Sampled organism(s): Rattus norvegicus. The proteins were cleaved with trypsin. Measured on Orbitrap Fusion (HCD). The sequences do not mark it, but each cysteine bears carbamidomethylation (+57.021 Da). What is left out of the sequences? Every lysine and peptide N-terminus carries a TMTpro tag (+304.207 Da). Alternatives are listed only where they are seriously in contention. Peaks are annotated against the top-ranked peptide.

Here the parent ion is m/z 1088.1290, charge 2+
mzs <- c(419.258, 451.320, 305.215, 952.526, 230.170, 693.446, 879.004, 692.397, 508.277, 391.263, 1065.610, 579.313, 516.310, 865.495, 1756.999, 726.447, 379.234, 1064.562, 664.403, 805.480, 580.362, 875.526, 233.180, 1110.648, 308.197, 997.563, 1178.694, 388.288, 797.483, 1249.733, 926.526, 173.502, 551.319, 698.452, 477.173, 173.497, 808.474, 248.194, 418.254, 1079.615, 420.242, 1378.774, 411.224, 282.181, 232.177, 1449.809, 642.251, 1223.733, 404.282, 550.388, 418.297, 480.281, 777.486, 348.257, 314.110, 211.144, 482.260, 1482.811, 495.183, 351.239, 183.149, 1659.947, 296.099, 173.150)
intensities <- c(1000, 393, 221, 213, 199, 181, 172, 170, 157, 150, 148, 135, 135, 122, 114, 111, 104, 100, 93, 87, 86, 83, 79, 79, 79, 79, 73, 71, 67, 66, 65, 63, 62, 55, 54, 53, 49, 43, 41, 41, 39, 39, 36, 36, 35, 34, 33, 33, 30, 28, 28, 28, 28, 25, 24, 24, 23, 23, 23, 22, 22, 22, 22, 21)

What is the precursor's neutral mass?
2174.243 Da; that is (m/z − 1.00728) times 2.

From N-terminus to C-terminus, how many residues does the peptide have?
It has 15 residues.

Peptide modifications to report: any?
No.

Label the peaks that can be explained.
183.149 internal-PL-CO, 211.144 internal-PL, 282.181 internal-PLA, 305.215 tag ion, 308.197 internal-PPL, 379.234 internal-PPLA, 391.263 a_1, 411.224 internal-PLAE, 419.258 b_1, 451.320 y_1, 482.260 internal-PLAEA, 508.277 internal-PPLAE, 516.310 b_2, 579.313 internal-PPLAEA, 580.362 y_2, 693.446 y_3, 698.452 a_4, 726.447 b_4, 797.483 b_5, 808.474 y_4, 865.495 y_5, 879.004 y_14++, 926.526 b_6, 952.526 y_6, 997.563 b_7, 1065.610 y_7, 1079.615 prec-NH3++, 1110.648 b_8, 1178.694 y_8, 1223.733 b_9, 1249.733 y_9, 1378.774 y_10, 1449.809 y_11, 1482.811 b_12, 1659.947 y_13, 1756.999 y_14

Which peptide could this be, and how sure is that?
1) NPPLAEALLSGDLEK, 0.99

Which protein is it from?
DNA damage inducible 1 homolog 2 (Ddi2, A0A8I5Y0Y2), residues 156 to 170 (other genes whose proteins hold it: 1).

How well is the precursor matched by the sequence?
Compared with the calculated m/z (1088.1295), the error amounts to -0.4 ppm.

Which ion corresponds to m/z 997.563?
m/z 997.563 = b_7; the first 7 residues (NPPLAEA), charge 1+.

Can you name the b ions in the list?
b1, b2, b4, b5, b6, b7, b8, b9 and b12.